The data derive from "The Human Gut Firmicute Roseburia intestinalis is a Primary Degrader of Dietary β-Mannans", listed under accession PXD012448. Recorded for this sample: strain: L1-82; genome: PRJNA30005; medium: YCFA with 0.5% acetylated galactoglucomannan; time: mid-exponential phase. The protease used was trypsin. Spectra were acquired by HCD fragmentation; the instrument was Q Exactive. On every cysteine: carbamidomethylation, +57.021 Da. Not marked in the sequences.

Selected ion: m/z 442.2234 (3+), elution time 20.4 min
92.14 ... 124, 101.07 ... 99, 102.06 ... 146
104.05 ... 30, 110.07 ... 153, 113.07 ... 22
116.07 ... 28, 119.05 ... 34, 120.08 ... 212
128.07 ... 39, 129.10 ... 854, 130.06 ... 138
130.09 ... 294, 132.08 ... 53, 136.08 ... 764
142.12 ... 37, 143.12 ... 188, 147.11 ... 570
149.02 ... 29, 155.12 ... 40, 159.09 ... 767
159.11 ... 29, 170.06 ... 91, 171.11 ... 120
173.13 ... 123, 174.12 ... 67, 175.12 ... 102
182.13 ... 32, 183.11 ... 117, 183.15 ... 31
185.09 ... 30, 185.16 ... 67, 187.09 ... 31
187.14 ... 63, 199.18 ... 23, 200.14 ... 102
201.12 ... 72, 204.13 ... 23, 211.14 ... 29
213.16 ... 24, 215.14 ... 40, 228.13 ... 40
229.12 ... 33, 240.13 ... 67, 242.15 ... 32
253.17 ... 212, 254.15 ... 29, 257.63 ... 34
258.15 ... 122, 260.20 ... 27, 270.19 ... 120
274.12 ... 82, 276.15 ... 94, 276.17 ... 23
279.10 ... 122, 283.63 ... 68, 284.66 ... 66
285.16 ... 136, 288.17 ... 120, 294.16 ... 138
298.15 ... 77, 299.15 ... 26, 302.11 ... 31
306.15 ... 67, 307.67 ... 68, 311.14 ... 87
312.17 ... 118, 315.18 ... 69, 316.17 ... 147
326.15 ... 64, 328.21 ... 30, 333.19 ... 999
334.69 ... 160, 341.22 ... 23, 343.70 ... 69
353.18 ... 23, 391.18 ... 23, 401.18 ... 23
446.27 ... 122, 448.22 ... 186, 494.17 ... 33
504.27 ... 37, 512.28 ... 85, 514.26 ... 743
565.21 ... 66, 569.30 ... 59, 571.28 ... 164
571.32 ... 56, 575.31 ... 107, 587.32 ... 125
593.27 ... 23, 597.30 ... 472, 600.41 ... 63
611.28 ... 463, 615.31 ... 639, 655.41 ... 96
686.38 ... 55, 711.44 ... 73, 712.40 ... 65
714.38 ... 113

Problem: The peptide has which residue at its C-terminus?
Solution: K, lysine.

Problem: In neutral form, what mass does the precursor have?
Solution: From (m/z − 1.00728) × 3 we get 1323.648 Da.

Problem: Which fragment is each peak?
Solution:
y1	147.11
y2	333.19
y3	448.22
y4	611.28
y4^2	306.15
b2	270.19
b4	514.26
b4^2	257.63
b5	615.31
b6	714.38
y1-H2O	129.10
y1-NH3	130.09
y2-H2O	315.18
y2-NH3	316.17
y4-H2O	593.27
b2-NH3	253.17
b5-H2O	597.30
b5-H2O^2	299.15
a5	587.32
a6	686.38
internal-TV-CO	173.13
internal-TV-H2O	183.11
internal-TV	201.12
internal-DW-CO	274.12
internal-YD	279.10
internal-DW	302.11
internal-RED	401.18
immonium E	102.06
immonium Y	136.08
immonium W	159.09

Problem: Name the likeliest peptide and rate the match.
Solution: LREDTVYDWK (0.99)

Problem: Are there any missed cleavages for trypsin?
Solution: No cut occurred after R2, so the count is 1.

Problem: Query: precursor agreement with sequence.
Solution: With a calculated m/z of 442.2226, the error comes to +1.9 ppm.

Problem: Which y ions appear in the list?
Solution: y1, y2, y3 and y4.

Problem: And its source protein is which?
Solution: Aspartate-semialdehyde dehydrogenase (asd, C7GFF4), residues 322 to 331.